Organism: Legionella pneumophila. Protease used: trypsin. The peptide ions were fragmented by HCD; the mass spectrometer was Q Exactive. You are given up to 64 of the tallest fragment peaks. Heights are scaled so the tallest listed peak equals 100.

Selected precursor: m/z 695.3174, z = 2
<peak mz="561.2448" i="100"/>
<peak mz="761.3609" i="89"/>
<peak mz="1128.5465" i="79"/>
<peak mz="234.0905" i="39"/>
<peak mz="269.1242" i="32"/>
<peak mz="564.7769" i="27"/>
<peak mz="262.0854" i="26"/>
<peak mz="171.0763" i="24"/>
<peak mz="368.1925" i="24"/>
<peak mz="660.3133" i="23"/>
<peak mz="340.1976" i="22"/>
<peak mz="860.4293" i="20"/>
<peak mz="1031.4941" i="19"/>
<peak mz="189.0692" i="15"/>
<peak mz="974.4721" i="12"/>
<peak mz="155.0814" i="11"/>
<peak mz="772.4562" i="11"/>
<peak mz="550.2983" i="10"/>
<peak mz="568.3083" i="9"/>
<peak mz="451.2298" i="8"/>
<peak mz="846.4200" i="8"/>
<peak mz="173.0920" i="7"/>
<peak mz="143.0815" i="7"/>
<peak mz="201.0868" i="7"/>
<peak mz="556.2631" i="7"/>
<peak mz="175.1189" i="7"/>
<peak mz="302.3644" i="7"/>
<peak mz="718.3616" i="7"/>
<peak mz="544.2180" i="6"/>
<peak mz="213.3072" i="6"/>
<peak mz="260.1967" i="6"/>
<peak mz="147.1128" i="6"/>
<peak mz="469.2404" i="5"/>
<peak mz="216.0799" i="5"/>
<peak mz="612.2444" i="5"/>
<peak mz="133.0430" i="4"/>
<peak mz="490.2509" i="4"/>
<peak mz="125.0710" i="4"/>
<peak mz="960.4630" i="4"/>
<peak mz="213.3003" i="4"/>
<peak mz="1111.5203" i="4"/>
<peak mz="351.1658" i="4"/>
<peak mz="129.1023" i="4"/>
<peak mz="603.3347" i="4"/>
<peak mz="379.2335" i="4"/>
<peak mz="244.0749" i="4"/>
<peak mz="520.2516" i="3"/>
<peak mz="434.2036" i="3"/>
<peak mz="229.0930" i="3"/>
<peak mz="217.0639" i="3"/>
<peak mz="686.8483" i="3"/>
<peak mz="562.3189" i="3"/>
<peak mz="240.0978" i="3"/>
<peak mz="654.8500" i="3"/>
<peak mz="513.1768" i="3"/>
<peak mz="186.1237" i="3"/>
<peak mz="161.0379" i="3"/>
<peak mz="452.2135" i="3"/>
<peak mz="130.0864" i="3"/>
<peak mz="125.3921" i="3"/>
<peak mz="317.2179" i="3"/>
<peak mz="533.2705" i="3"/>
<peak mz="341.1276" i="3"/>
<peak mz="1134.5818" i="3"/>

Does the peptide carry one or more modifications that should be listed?
Yes. Modification(s): carbamidomethylation on C1 and carbamidomethylation on C10.

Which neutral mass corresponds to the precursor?
By the relation M = (m/z − 1.00728) × 2, M is 1388.620 Da.

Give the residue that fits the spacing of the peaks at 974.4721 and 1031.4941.
Observed difference: 57.0220. Matching residue: glycine (G). Residue mass: 57.0215.

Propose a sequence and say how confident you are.
1) C[+57.0215]TPGNVTVPC[+57.0215]ER [0.99]

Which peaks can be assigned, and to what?
a1 = 133.0430 | internal-PG = 155.0814 | y1 = 175.1189 | a2 = 234.0905 | b2-H2O = 244.0749 | b2 = 262.0854 | internal-PGN = 269.1242 | b3-H2O = 341.1276 | internal-PGNV = 368.1925 | internal-PGNVT = 469.2404 | b5-NH3 = 513.1768 | y4-NH3 = 544.2180 | y10-NH3²⁺ = 556.2631 | y4 = 561.2448 | y10²⁺ = 564.7769 | internal-PGNVTV = 568.3083 | b6-NH3 = 612.2444 | y5 = 660.3133 | y6 = 761.3609 | y7 = 860.4293 | y8 = 974.4721 | y9 = 1031.4941 | y10-NH3 = 1111.5203 | y10 = 1128.5465

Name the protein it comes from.
Lpg1974 family pore-forming outer membrane protein (O6C86_12455, A0AAP3HF95), residues 28 to 39; number of other genes with the same peptide: 14.

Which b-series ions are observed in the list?
b2.

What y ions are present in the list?
y1, y4, y5, y6, y7, y8, y9 and y10.

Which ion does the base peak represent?
The peak at m/z 561.2448 is the ion y4, which here means the last 4 residues (PCER), charge 1+.